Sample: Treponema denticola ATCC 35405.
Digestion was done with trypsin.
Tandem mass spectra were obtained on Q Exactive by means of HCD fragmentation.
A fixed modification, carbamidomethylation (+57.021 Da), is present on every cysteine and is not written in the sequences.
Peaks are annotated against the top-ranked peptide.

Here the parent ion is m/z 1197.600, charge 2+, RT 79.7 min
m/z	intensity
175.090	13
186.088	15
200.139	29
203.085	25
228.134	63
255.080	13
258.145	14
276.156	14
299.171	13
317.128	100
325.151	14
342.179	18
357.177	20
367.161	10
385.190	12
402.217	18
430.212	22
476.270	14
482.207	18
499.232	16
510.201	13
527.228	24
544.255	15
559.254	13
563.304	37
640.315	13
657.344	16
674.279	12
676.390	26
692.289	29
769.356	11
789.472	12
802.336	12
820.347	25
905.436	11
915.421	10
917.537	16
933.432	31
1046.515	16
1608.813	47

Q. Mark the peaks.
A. a(2) = 175.09, AN internal = 186.09, NL-28 internal = 200.14, b(2) = 203.09, NL internal = 228.13, y(2)-18 = 258.15, y(2) = 276.16, ANL internal = 299.17, b(3) = 317.13, NLN internal = 342.18, NLE internal = 357.18, a(4) = 402.22, b(4) = 430.21, y(4) = 476.27, b(5)-17 = 527.23, b(5) = 544.26, y(5) = 563.30, b(6)-17 = 640.32, b(6) = 657.34, y(6) = 676.39, b(7)-17 = 769.36, y(7) = 789.47, y(8) = 917.54, y(15) = 1608.81

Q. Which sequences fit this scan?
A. MANLNLEPGTSSFDQIISSIEK
Match probability: 0.99

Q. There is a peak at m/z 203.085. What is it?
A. m/z 203.085 is b(2): the first 2 residues (MA), charge 1+.

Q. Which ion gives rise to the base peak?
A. At m/z 317.128: b(3), corresponding to the first 3 residues (MAN), charge 1+.